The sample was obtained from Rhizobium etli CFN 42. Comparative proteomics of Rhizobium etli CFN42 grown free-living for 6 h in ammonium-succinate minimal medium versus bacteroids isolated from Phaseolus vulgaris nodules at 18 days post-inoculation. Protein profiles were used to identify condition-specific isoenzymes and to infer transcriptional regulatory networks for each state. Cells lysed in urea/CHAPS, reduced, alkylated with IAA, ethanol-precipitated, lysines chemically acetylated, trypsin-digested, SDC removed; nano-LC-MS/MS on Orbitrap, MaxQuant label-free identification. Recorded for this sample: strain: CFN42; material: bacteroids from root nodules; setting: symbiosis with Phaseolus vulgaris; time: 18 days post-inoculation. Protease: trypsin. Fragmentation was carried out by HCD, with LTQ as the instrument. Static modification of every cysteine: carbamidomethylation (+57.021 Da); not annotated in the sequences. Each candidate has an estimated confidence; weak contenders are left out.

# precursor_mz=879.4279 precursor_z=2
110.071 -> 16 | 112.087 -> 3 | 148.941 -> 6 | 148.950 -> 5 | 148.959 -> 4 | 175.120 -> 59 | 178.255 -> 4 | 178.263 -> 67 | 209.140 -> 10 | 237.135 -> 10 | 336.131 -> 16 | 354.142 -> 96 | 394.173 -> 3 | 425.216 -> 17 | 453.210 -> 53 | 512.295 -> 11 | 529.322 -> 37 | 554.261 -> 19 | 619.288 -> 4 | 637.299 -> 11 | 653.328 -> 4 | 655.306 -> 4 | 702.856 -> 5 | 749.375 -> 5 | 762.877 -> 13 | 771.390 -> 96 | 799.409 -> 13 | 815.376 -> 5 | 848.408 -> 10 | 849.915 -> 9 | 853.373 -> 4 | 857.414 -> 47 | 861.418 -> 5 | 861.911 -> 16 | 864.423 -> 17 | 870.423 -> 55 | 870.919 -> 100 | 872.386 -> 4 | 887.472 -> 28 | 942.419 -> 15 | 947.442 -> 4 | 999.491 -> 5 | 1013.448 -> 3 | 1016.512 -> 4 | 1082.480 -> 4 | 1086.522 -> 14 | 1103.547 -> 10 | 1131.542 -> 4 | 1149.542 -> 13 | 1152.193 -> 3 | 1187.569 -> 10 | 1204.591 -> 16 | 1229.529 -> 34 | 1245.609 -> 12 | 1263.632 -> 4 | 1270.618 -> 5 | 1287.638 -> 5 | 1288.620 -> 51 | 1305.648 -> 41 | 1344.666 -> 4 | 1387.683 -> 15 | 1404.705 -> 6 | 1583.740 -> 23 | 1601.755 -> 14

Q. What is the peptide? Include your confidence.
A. SEHVTTSEASAEPTRR
How sure: 0.99

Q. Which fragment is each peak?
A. precursor-NH3^2 870.919 | b3 354.142 | y14^2 771.390 | y1 175.120 | precursor-H2O^2 870.423 | b4 453.210 | y12-NH3 1288.620 | y12 1305.648 | y4 529.322 | b12 1229.529 | y8 887.472 | b15 1583.740 | b5 554.261 | a4 425.216 | b3-H2O 336.131 | imm. H 110.071 | y11 1204.591 | b9 942.419 | y13-NH3 1387.683 | y10-NH3 1086.522 | y14-NH3^2 762.877 | y7-NH3 799.409 | y4-NH3 512.295 | b6-H2O 637.299 | y10 1103.547 | HV internal 237.135 | HV-CO internal 209.140 | y11-NH3 1187.569 | y13 1404.705 | y13^2 702.856 | y9-NH3 999.491 | y12-H2O 1287.638 | b11-H2O 1082.480 | b6 655.306 | b8-H2O 853.373 | y12^2 653.328 | y9 1016.512 | imm. R-NH3 112.087

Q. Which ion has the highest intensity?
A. At m/z 870.919 the ion is precursor-NH3^2, which denotes the whole peptide after loss of ammonia.

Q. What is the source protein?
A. Ubiquinol-cytochrome c reductase iron-sulfur subunit (fbcF, Q2K5T1), residues 2 to 17.

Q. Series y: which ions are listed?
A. y1, y4, y8, y9, y10, y11, y12, y13 and y14.